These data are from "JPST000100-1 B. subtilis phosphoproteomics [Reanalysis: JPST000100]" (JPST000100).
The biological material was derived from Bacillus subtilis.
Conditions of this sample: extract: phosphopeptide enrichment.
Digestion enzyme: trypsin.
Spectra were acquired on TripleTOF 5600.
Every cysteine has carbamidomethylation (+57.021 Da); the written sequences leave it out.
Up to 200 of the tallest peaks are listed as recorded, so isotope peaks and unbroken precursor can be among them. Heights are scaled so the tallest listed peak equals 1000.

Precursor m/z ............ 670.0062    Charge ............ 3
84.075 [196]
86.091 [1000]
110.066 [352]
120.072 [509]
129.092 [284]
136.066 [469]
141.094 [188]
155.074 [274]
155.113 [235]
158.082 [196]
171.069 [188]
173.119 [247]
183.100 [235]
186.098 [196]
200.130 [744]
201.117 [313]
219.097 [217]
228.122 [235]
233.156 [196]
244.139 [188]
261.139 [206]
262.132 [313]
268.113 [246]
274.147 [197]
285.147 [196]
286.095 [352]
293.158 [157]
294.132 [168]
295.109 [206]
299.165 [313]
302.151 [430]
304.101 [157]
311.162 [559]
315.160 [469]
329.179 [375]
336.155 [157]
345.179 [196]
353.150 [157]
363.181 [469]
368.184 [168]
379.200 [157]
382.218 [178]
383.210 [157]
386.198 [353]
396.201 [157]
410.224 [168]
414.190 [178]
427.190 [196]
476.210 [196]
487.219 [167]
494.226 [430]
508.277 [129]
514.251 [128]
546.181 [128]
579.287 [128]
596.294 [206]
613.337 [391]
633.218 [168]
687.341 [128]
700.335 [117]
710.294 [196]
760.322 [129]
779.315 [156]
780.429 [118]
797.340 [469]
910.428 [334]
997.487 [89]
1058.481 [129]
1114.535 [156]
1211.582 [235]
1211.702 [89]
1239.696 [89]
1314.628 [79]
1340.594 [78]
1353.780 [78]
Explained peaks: 363.18: y3; 494.23: y4; 710.29: y6; 797.34: y7; 910.43: y8; 1114.54: y10; 1211.58: y11; 329.18: b3; 613.34: b6; 1211.70: b12; 345.18: y3-H2O; 476.21: y4-H2O; 779.32: y7-H2O; 596.29: b6-NH3; 780.43: b8-NH3; 302.15: int PGF
Candidates:
#1 NITVNAIAPGFISTDMTDK: 0.90
Calculated mass: 2006.9983 Da | Bond coverage: 9 of 18 | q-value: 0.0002 | Species: Bacillus subtilis